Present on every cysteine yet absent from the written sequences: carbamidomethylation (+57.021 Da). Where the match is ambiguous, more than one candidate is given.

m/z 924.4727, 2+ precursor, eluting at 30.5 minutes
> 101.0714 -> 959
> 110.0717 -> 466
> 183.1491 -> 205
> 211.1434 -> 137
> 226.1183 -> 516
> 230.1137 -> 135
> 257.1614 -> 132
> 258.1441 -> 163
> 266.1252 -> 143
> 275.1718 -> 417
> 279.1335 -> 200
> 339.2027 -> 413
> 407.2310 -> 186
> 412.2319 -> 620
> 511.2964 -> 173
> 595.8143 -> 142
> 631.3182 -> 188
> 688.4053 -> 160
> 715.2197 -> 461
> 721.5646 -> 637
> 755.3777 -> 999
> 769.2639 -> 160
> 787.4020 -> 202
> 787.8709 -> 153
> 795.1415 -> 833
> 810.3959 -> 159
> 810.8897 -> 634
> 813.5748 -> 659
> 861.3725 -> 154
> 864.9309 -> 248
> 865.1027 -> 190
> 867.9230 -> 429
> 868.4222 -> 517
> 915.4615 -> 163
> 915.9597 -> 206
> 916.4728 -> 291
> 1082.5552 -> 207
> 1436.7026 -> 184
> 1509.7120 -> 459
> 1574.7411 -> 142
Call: LPQPSDQHFTSVVHQK (good)
Modified residues: none
Theoretical neutral mass: 1846.9326 Da
Explained intensity: 60%
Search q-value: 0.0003
From protein: Unconventional myosin-VI (Myo6, Q64331)
Position in protein: 535-550
Taxon: Mus musculus
Neutral mass: 1846.931 Da
Ion assignments:
> 101.0714 -> 959 [imm(Q)]
> 110.0717 -> 466 [imm(H)]
> 183.1491 -> 205 [a2]
> 211.1434 -> 137 [b2]
> 226.1183 -> 516 [int PQ]
> 230.1137 -> 135 [none]
> 257.1614 -> 132 [y2-H2O]
> 258.1441 -> 163 [y2-NH3]
> 266.1252 -> 143 [int QH]
> 275.1718 -> 417 [y2]
> 279.1335 -> 200 [none]
> 339.2027 -> 413 [b3]
> 407.2310 -> 186 [none]
> 412.2319 -> 620 [y3]
> 511.2964 -> 173 [y4]
> 595.8143 -> 142 [none]
> 631.3182 -> 188 [none]
> 688.4053 -> 160 [none]
> 715.2197 -> 461 [none]
> 721.5646 -> 637 [none]
> 755.3777 -> 999 [y13++]
> 769.2639 -> 160 [none]
> 787.4020 -> 202 [b14++]
> 787.8709 -> 153 [none]
> 795.1415 -> 833 [none]
> 810.3959 -> 159 [y14-H2O++]
> 810.8897 -> 634 [y14-NH3++]
> 813.5748 -> 659 [none]
> 861.3725 -> 154 [none]
> 864.9309 -> 248 [none]
> 865.1027 -> 190 [none]
> 867.9230 -> 429 [y15++]
> 868.4222 -> 517 [y15++ M+1]
> 915.4615 -> 163 [p-H2O++]
> 915.9597 -> 206 [p-NH3++]
> 916.4728 -> 291 [none]
> 1082.5552 -> 207 [y9]
> 1436.7026 -> 184 [b13]
> 1509.7120 -> 459 [none]
> 1574.7411 -> 142 [none]

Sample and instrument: Organism: Mus musculus. The sample: material: brain lysate; extract: RNA pulldown eluate (biotin elution). Digested with trypsin. The instrument used was Q Exactive HF.